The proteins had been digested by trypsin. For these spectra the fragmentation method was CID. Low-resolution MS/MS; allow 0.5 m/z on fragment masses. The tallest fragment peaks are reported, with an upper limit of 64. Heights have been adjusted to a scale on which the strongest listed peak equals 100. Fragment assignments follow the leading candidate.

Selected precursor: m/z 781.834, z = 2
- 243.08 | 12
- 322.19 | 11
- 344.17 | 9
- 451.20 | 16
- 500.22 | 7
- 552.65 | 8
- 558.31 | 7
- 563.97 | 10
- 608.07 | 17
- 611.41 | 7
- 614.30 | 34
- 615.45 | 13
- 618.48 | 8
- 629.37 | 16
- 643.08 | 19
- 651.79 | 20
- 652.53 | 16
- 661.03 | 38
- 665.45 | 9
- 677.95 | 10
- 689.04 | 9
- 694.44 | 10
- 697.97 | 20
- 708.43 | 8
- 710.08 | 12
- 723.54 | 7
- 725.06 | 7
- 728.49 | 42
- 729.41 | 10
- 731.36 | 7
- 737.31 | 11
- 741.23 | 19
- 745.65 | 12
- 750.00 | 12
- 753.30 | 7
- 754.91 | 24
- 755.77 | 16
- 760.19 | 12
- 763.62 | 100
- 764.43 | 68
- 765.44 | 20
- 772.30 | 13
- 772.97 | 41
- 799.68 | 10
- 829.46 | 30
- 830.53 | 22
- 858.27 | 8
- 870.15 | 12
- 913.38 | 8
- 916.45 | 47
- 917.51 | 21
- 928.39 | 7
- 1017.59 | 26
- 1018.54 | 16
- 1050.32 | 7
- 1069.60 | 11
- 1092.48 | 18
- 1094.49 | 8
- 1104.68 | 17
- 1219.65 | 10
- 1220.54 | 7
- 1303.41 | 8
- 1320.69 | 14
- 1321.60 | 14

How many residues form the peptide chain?
Peptide length = 13 residues.

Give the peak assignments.
916.45 → y7
728.49 → y5
772.97 → p-H2O²⁺
661.03 → y11²⁺
614.30 → y4
829.46 → y6
1017.59 → y8
917.51 → y7+i
1104.68 → y9
629.37 → b6-H2O
1018.54 → y8+i
451.20 → y3
1320.69 → y11
1321.60 → y11+i
615.45 → y4+i
243.08 → b2
322.19 → y2
729.41 → y5+i
1219.65 → y10
344.17 → b3
1094.49 → b10-H2O
1303.41 → y11-NH3
500.22 → y8-H2O²⁺
1220.54 → y10+i

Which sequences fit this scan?
IETDSTSTNYEM[+15.9949]R, 99%

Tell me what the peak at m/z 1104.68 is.
The peak at m/z 1104.68 belongs to y9, i.e. the last 9 residues (STSTNYEMR), charge 1+.

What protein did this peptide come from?
Uncharacterized membrane protein YfhO (SAMN02745229_02204, A0A1M5ZF11, Butyrivibrio fibrisolvens), residues 526 to 538.

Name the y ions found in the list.
y2, y3, y4, y5, y6, y7, y8, y9, y10 and y11.

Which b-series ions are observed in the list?
b2 and b3.